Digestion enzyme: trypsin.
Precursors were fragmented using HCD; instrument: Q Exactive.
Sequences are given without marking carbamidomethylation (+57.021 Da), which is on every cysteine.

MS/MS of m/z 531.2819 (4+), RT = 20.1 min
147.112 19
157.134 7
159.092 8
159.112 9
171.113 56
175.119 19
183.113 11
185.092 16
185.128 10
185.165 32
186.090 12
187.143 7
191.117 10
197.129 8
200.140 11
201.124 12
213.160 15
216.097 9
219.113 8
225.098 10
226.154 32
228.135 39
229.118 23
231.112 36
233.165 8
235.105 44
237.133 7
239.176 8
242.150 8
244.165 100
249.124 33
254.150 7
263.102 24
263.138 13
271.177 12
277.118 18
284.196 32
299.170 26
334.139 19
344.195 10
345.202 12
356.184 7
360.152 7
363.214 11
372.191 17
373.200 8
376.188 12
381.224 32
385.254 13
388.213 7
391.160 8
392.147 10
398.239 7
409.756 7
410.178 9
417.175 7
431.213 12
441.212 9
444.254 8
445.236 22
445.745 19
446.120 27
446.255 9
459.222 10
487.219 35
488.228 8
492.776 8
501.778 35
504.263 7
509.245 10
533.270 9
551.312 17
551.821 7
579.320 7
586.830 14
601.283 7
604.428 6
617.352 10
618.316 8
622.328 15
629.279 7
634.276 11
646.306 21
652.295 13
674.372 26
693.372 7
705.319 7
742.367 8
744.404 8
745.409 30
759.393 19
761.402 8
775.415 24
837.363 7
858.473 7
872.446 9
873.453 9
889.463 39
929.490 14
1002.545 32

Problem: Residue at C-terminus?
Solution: Lysine (K).

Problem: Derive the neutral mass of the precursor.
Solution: M = (m/z − 1.00728) × 4 = 2121.098 Da.

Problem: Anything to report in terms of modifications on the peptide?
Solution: None.

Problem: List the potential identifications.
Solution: EFIDFAGGIAVLNTGHVHPK (very high)

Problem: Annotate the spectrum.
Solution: y1 at 147.112 | y3²⁺ at 191.117 | y2-H2O at 226.154 | GGI internal at 228.135 | GIA internal at 242.150 | y2 at 244.165 | a2 at 249.124 | b2 at 277.118 | IAV internal at 284.196 | AGGI internal at 299.170 | DFA internal at 334.139 | y3-H2O at 363.214 | b3-H2O at 372.191 | FID internal at 376.188 | y3 at 381.224 | y7²⁺ at 388.213 | DFAG internal at 391.160 | AVLN internal at 398.239 | NTGH internal at 410.178 | GHVH internal at 431.213 | y8²⁺ at 445.236 | b4-H2O at 487.219 | y9-H2O²⁺ at 492.776 | y9²⁺ at 501.778 | y10²⁺ at 551.312 | y11²⁺ at 586.830 | y5 at 617.352 | b5 at 652.295 | y6 at 674.372 | b6-H2O at 705.319 | y7 at 775.415 | y8 at 889.463 | y9 at 1002.545

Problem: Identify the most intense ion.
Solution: The peak at m/z 244.165 belongs to y2, i.e. the last 2 residues (PK), charge 1+.

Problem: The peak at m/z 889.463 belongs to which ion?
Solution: Peak m/z 889.463 -> y8: the last 8 residues (NTGHVHPK), charge 1+.

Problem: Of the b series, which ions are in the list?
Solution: b2 and b5.

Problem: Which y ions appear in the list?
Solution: y1, y2, y3, y5, y6, y7, y8, y9, y10 and y11.